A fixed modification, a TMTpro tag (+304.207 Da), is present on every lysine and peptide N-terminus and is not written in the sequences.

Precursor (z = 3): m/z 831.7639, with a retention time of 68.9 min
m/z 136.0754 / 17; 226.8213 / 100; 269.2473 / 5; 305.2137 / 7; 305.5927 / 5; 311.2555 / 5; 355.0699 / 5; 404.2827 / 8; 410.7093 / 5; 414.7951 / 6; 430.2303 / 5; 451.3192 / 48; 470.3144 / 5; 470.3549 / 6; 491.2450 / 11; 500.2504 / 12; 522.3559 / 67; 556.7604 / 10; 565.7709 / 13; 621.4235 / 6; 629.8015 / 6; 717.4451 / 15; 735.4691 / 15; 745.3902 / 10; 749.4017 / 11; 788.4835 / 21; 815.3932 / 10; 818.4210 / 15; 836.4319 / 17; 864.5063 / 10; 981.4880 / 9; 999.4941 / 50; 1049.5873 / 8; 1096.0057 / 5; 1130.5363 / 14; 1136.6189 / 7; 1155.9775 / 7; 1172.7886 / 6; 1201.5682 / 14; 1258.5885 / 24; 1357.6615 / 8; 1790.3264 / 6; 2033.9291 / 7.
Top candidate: LTDDSYMAGVSNAENVAK (secure, 99%)
Theoretical neutral mass: 2492.2714 Da; Intensity explained: 55%; From protein: Chemotaxis protein (Bd0121, Q6MRG4); Position in protein: 164-181; Neutral mass: 2492.270 Da; Residues the ladder does not order: L1-D4, N12-A13
Fragment annotation: 136.0754: imm Y, 305.2137: cleaved tag, 451.3192: y1, 522.3559: y2, 621.4235: y3, 735.4691: y4, 749.4017: b4, 818.4210: b5-18, 836.4319: b5, 864.5063: y5, 981.4880: b6-18, 999.4941: b6, 1049.5873: y7, 1130.5363: b7, 1136.6189: y8, 1201.5682: b8, 1258.5885: b9, 1357.6615: b10

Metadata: Organism of origin: Bdellovibrio bacteriovorus HD100. Proteins were subjected to digestion with trypsin. Which instrument? Orbitrap Fusion Lumos.